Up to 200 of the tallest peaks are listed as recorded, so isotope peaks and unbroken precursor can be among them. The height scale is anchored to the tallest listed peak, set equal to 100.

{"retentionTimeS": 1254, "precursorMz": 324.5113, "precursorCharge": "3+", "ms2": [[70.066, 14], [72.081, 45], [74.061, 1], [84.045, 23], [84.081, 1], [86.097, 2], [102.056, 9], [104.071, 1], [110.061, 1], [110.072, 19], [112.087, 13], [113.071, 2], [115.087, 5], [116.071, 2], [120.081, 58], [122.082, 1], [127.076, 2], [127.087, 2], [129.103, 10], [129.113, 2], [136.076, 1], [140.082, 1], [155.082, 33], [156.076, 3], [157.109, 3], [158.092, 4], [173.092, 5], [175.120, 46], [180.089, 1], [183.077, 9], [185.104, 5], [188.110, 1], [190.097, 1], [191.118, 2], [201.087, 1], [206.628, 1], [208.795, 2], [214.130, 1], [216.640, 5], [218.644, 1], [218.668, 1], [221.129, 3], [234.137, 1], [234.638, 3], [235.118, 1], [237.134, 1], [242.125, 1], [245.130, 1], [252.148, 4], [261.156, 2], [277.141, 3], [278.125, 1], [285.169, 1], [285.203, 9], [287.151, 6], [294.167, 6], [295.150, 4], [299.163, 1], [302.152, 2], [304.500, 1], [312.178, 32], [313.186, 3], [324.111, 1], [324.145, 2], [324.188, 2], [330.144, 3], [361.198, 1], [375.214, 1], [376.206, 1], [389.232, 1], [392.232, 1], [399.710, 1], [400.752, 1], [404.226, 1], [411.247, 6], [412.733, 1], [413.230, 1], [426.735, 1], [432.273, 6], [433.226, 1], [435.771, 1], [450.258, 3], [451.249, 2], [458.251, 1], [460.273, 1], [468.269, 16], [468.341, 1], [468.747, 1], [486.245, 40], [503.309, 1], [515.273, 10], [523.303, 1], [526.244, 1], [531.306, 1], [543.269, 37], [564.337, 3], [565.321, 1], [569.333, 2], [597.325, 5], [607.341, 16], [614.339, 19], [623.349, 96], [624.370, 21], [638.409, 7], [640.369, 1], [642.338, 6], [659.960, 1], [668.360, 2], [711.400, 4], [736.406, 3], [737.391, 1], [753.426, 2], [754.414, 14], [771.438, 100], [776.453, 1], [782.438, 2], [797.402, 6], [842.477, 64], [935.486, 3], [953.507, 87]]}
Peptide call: EAFRGVHR (very high, 99%)
Mods: none; Calculated mass: 970.5097 Da; Backbone bonds with an ion: 7 of 7; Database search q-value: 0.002; Taxon: Homo sapiens; Precursor neutral mass: 970.512 Da
Annotated peaks:
m/z 72.081: Imm-V
m/z 84.045: Imm-E-H2O
m/z 102.056: a(1)
m/z 110.072: Imm-H
m/z 112.087: Imm-R-NH3
m/z 120.081: Imm-F
m/z 129.113: Imm-R
m/z 157.109: y(1)-H2O
m/z 158.092: y(1)-NH3
m/z 173.092: a(2)
m/z 175.120: y(1)
m/z 183.077: b(2)-H2O
m/z 201.087: b(2)
m/z 208.795: y(5)+++
m/z 214.130: int. RG
m/z 234.638: y(4)++
m/z 237.134: int. VH
m/z 294.167: y(2)-H2O
m/z 295.150: y(2)-NH3
m/z 312.178: y(2)
m/z 330.144: b(3)-H2O
m/z 361.198: int. FRG
m/z 375.214: int. AFR
m/z 411.247: y(3)
m/z 413.230: y(7)-NH3++
m/z 450.258: y(4)-H2O
m/z 468.269: y(4)
m/z 486.245: b(4)-H2O
m/z 543.269: b(5)-H2O
m/z 607.341: y(5)-NH3
m/z 624.370: y(5)
m/z 642.338: b(6)-H2O
m/z 754.414: y(6)-NH3
m/z 771.438: y(6)
m/z 797.402: b(7)
m/z 842.477: y(7)

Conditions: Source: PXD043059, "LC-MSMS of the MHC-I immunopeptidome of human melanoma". The sample was prepared from Homo sapiens. Sample conditions: extract: MHC class I immunoprecipitated peptides. The spectra come from peptides that were not subjected to protease digestion. Instrument | orbitrap.